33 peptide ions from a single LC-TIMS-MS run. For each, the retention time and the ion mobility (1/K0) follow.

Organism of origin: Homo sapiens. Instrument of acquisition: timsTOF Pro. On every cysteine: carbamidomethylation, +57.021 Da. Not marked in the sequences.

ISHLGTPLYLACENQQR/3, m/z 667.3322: 50.0 min, 1/K0 0.871
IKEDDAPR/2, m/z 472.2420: 5.3 min, 1/K0 0.824
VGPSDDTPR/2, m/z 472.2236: 19.6 min, 1/K0 0.813
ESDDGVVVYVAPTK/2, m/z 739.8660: 49.1 min, 1/K0 1.018
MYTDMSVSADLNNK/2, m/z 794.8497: 50.6 min, 1/K0 1.045
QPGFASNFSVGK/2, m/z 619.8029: 47.4 min, 1/K0 0.935
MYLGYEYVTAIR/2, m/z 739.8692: 71.1 min, 1/K0 1.027
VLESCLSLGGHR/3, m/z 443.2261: 38.9 min, 1/K0 0.762
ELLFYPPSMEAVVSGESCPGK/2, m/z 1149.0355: 88.7 min, 1/K0 1.281
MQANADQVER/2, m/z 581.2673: 21.3 min, 1/K0 0.880
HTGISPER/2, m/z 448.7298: 3.0 min, 1/K0 0.793
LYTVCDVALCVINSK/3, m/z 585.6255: 82.6 min, 1/K0 0.852
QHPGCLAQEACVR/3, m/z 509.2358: 26.2 min, 1/K0 0.812
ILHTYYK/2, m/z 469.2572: 21.5 min, 1/K0 0.855
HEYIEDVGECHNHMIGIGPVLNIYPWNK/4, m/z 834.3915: 78.9 min, 1/K0 0.998
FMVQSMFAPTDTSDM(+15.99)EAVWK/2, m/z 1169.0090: 83.2 min, 1/K0 1.279
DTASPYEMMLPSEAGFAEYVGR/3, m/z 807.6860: 93.5 min, 1/K0 1.027
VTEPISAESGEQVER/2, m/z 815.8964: 37.0 min, 1/K0 1.036
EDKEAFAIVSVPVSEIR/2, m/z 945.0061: 72.3 min, 1/K0 1.158
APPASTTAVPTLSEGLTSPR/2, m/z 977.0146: 59.3 min, 1/K0 1.159
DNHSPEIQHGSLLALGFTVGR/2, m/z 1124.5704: 69.5 min, 1/K0 1.255
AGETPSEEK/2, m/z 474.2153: 0.0 min, 1/K0 0.786
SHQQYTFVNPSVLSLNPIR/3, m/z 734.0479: 76.3 min, 1/K0 0.919
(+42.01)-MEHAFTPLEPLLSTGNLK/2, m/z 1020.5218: 95.0 min, 1/K0 1.219
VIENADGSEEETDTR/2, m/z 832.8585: 25.3 min, 1/K0 1.037
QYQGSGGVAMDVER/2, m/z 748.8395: 36.1 min, 1/K0 0.997
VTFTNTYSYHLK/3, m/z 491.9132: 44.1 min, 1/K0 0.800
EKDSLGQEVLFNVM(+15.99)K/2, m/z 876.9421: 47.5 min, 1/K0 1.073
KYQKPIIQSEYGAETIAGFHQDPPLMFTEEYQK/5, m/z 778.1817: 71.2 min, 1/K0 1.022
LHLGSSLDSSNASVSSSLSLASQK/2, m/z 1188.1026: 58.5 min, 1/K0 1.292
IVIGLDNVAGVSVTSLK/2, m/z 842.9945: 81.2 min, 1/K0 1.103
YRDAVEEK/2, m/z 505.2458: 4.4 min, 1/K0 0.844
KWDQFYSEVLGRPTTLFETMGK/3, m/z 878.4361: 86.8 min, 1/K0 0.990